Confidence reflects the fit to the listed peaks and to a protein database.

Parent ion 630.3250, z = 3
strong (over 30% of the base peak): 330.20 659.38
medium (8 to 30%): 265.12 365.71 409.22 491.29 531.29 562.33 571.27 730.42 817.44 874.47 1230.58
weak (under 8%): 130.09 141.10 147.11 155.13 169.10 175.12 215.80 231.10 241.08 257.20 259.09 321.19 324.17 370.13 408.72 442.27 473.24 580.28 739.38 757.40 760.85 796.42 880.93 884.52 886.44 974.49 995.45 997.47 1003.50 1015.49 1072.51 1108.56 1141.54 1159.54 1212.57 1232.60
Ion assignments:
| m/z | ion |
|---|---|
| 659.38 | y6 |
| 330.20 | y6^2+ |
| 1230.58 | b11 |
| 562.33 | y5 |
| 491.29 | y4 |
| 817.44 | y8 |
| 874.47 | y9 |
| 409.22 | y8^2+ |
| 730.42 | y7 |
| 571.27 | b10-H2O^2+ |
| 365.71 | y7^2+ |
| 259.09 | int. EE |
| 321.19 | y6-H2O^2+ |
| 241.08 | int. EE-H2O |
| 880.93 | y16^2+ |
| 580.28 | b10^2+ |
| 1159.54 | b10 |
| 169.10 | int. AP |
| 147.11 | y1 |
| 886.44 | b7 |
| 1015.49 | b8 |
| 1212.57 | b11-H2O |
| 1072.51 | b9 |
| 1141.54 | b10-H2O |
| 757.40 | b6 |
| 141.10 | int. AP-CO |
| 130.09 | y1-NH3 |
| 257.20 | b2 |
| 231.10 | int. EE-CO |
| 1003.50 | y10 |
| 997.47 | b8-H2O |
Candidate sequences:
  KKLEEEEEGSAPATSRK - 0.99
PTMs: none
Molecular formula: C78H133N23O31
Precursor error: -0.3 ppm
Intensity explained: 78%
Bond coverage: 11 of 16
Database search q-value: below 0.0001
Source protein: Targeting protein for Xklp2 (Tpx2, A2APB8)
Observed mass: 1887.953 Da

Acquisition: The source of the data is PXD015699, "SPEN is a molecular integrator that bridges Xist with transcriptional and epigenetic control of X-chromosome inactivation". The material is from Mus musculus. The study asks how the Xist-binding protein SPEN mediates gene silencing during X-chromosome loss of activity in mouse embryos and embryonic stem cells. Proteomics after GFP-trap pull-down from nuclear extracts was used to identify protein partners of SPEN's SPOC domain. Sample details: material: nuclear extract; extract: GFP-trap immunoprecipitate. The peptides result from digestion with trypsin. The mass spectrometer used was Q Exactive HF-X, with HCD as the fragmentation method.